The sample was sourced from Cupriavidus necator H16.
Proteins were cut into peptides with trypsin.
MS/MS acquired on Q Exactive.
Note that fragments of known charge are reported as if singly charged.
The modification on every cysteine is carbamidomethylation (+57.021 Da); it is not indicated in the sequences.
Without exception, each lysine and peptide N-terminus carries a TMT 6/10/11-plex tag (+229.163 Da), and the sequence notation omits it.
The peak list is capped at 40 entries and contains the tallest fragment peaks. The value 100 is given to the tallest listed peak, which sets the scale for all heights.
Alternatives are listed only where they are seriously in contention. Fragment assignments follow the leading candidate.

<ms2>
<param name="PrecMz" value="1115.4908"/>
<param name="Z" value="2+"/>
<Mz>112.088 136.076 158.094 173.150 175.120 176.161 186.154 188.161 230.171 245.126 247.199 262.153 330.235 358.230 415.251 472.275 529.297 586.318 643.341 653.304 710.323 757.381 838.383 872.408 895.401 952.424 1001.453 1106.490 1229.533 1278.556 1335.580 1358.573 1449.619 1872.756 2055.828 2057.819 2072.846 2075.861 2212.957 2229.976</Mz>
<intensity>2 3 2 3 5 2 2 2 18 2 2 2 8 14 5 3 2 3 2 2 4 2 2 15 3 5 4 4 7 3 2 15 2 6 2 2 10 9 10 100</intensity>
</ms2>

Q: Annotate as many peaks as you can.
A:
| m/z | ion |
|---|---|
| 175.120 | y1 |
| 262.153 | y2 |
| 653.304 | y7 |
| 710.323 | y8 |
| 838.383 | y10 |
| 895.401 | y11 |
| 952.424 | y12 |
| 1229.533 | y15 |
| 1358.573 | y16 |
| 1872.756 | y24 |
| 358.230 | b1 |
| 415.251 | b2 |
| 472.275 | b3 |
| 529.297 | b4 |
| 586.318 | b5 |
| 643.341 | b6 |
| 757.381 | b8 |
| 872.408 | b9 |
| 1001.453 | b10 |
| 1278.556 | b13 |
| 1335.580 | b14 |
| 1449.619 | b16 |
| 158.094 | y1-NH3 |
| 245.126 | y2-NH3 |
| 330.235 | a1 |
| 1106.490 | parent-H2O^2 |
| 2229.976 | parent |
| 112.088 | imm(R-NH3) |
| 136.076 | imm(Y) |
| 230.171 | intact tag |

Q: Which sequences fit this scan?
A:
1. QGGGGGGGDEGGYGGGAGGGGGYSR [near certain]

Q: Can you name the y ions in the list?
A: y1, y2, y7, y8, y10, y11, y12, y15, y16 and y24.

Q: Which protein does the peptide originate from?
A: Single-stranded DNA-binding protein (ssb, A0A367PKY3), residues 112 to 136.